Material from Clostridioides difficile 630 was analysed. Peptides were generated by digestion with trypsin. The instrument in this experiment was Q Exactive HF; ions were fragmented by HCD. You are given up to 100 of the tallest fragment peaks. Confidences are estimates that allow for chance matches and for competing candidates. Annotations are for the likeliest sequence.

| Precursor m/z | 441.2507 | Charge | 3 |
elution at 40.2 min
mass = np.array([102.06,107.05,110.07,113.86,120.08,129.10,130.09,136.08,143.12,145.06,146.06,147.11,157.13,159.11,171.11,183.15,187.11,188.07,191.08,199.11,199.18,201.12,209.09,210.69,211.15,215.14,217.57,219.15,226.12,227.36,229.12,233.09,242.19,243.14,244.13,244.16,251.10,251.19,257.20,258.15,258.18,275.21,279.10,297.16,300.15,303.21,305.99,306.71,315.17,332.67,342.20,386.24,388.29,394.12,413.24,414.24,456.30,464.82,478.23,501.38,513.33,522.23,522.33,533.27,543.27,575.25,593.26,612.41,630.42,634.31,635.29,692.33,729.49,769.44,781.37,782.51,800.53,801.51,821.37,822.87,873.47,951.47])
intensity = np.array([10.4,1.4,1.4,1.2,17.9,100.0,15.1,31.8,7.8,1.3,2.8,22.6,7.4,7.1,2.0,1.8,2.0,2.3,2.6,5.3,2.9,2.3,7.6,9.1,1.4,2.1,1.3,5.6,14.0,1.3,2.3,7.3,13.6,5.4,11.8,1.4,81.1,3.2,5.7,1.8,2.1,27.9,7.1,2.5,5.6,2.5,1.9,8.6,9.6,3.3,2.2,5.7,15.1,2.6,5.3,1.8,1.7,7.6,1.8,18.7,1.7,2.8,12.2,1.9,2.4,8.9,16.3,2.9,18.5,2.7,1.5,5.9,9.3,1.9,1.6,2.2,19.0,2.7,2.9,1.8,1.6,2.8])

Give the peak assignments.
147.11 [y1 +K] | 275.21 [y2 +K] | 388.29 [y3 +I] | 501.38 [y4 +L] | 251.19 [y4^2+] | 630.42 [y5 +E] | 729.49 [y6 +V] | 800.53 [y7 +A] | 464.82 [y8^2+ +K] | 522.33 [y9^2+ +D] | 279.10 [b2 +DY] | 394.12 [b3 +D] | 522.23 [b4 +K] | 593.26 [b5 +A] | 692.33 [b6 +V] | 821.37 [b7 +E] | 129.10 [y1-H2O] | 130.09 [y1-NH3] | 257.20 [y2-H2O] | 258.18 [y2-NH3] | 612.41 [y5-H2O] | 306.71 [y5-H2O^2+] | 782.51 [y7-H2O] | 456.30 [y8-NH3^2+] | 513.33 [y9-H2O^2+] | 575.25 [b5-H2O] | 251.10 [a2] | 143.12 [internal-AV-CO] | 171.11 [internal-AV] | 201.12 [internal-VE-CO] | 215.14 [internal-EL-CO] | 229.12 [internal-VE] | 242.19 [internal-IK] | 243.14 [internal-EL] | 244.13 [internal-DK] | 300.15 [internal-AVE] | 315.17 [internal-DKA] | 342.20 [internal-VEL] | 413.24 [internal-AVEL] | 414.24 [internal-DKAV] | 478.23 [internal-YDKA] | 102.06 [immonium E] | 136.08 [immonium Y]

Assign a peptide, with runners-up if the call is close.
{"DYDKAVELIKK": "confident, 99%"}

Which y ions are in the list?
y1, y2, y3, y4, y5, y6, y7, y8 and y9.

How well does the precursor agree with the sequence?
That is an error of +1.0 ppm, since the calculated m/z is 441.2502.

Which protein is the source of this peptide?
Peptidase, M16 family (CD630_26610, Q182Z5), residues 327 to 337.